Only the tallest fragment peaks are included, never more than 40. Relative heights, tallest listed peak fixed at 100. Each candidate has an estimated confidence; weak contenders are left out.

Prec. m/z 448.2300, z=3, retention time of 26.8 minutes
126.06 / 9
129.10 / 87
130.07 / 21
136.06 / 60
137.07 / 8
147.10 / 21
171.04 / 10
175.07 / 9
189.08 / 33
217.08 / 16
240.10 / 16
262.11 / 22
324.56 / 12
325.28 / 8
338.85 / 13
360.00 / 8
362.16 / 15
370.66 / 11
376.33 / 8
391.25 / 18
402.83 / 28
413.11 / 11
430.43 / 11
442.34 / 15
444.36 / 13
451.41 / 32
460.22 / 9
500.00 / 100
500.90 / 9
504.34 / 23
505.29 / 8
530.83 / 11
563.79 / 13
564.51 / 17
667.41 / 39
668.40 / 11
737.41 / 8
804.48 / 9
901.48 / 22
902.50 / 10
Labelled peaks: 136.06 (Y immonium) | 175.07 (y1) | 189.08 (a2) | 217.08 (b2) | 262.11 (y2) | 325.28 (y5-H2O^2+) | 338.85 (b6^2+) | 376.33 (y9^3+) | 391.25 (y3) | 402.83 (y6^2+) | 451.41 (y7^2+) | 500.00 (y8^2+) | 504.34 (y4) | 505.29 (y4 13C) | 563.79 (y9^2+) | 667.41 (y5) | 668.40 (y5 13C) | 804.48 (y6) | 901.48 (y7) | 902.50 (y7 13C)
Potential peptides:
- SEKPPHYLESR (99%)
Modifications: none
Formula: C59H91N17O19
Monoisotopic mass: 1341.6677 Da
Intensity explained: 60%
Bonds covered: 9 of 10
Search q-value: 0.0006
Protein: Insulin-degrading enzyme (IDE, P14735)
Location: 852-862
Protein's organism: Homo sapiens
Termini: one end was not made by the enzyme

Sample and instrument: Derived from Homo sapiens. Sample details: material: neuron-derived exosomes from blood plasma; clinical group: Parkinson disease; extract: L1CAM immunocapture, S-trap tryptic digest. Cleaved with trypsin. MS/MS on Orbitrap Fusion, fragmentation by HCD. Fragment m/z values are accurate only to about 0.5.